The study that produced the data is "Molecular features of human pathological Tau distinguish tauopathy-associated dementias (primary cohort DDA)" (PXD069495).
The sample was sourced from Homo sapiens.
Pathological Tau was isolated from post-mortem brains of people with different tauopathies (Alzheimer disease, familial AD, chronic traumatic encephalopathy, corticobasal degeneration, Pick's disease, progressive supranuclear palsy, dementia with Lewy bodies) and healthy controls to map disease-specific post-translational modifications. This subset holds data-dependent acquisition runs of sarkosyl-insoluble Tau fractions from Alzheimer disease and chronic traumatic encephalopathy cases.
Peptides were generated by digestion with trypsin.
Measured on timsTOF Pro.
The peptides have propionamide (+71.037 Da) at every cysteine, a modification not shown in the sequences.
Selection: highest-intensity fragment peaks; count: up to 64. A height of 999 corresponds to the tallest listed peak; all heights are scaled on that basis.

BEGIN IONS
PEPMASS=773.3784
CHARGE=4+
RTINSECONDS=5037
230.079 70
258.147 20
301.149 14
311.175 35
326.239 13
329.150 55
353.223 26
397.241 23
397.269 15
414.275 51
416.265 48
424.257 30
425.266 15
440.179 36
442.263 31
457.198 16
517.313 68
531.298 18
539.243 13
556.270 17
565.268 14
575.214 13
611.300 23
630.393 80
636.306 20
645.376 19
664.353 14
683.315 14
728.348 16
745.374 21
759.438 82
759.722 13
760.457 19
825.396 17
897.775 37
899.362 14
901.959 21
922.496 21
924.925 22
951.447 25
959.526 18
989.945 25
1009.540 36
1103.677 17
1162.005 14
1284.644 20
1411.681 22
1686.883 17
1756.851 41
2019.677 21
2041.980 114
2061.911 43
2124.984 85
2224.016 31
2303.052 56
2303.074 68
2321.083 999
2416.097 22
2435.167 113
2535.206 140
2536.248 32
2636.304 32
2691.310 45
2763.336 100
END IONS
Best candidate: DNVAGVTLPVFEHYHEGTDSYELTGLAR
Assignment confidence: 99%
Modifications: none
Theoretical neutral mass: 3089.4730 Da
Mass error: +3.7 ppm
Source protein: V-type proton ATPase subunit D (ATP6V1D, Q9Y5K8)
Location: 99-126
Organism: Homo sapiens
Neutral mass: 3089.484 Da
Ion assignments: b2 230.079; internal-GVT 258.147; a3 301.149; b3 329.150; y4 416.265; b5-NH3 440.179; b5 457.198; y5 517.313; b6-NH3 539.243; b6 556.270; y6 630.393; y7 759.438; y24+++ 897.775; y8 922.496; y16++ 924.925; y9 1009.540; y13 1411.681; y18 2124.984; y19 2224.016; y20-H2O 2303.074; y20 2321.083; y22 2535.206; y24 2691.310